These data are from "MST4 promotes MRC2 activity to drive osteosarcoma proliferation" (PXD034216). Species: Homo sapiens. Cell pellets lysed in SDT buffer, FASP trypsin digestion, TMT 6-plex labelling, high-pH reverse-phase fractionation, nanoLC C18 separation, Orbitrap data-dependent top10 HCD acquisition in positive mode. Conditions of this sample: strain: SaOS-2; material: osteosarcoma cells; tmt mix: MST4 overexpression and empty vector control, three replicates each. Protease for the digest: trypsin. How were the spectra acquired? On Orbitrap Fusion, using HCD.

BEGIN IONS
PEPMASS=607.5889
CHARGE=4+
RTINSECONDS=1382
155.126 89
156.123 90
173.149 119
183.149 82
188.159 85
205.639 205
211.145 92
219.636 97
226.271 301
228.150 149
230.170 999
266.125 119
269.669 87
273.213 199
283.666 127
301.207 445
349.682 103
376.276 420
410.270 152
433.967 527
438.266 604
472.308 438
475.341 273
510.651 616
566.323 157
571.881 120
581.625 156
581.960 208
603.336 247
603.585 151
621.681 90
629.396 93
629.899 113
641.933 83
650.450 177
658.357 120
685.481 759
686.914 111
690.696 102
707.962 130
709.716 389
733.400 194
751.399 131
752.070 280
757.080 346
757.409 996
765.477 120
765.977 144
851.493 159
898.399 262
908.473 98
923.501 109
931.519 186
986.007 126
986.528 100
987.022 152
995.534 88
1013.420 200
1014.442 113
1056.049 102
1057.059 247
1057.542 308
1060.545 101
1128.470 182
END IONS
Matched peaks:
ion	m/z
y1 +K[TMT6plex]	376.276
y2 +V	475.341
y4 +PL	685.481
y7++ +K[TMT6plex]TR	650.450
y7+++	433.967
y8++ +D	707.962
y8+++	472.308
y9++ +D	765.477
y9+++	510.651
y11++ +GD	851.493
y12++ +C[Carbamidomethyl]	931.519
y13++ +Q	995.534
y14+++ +H	709.716
b1 +[TMT6plex]-A	301.207
b2 +H	438.266
b2++	219.636
b3 +Q	566.323
b3++	283.666
b6 +C[Carbamidomethyl]GD	898.399
b7 +D	1013.420
b8 +D	1128.470
b11+++ +K[TMT6plex]TR	581.625
y7-NH3++	641.933
y13-H2O++	986.528
y13-NH3++	987.022
a1	273.213
a2	410.270
precursor-NH3++++	603.336
int. PL-CO	183.149
int. PL	211.145
int. HQ	266.125
intact tag	230.170
b11+++ M+1	581.960
precursor-NH3++++ M+1	603.585
y9++ M+1	765.977
Ranking:
- [TMT6plex]-AHQC[Carbamidomethyl]GDDDK[TMT6plex]TRPLVK[TMT6plex] - near certain, 99%
Error: -1.8 ppm; Share of listed intensity explained: 64%; Source protein: Telomerase RNA component interacting RNase (TRIR, Q9BQ61); Residues: 162-176; Neutral mass: 2426.326 Da; Order not shown by the fragments: G5-D6, K9-R11, P12-L13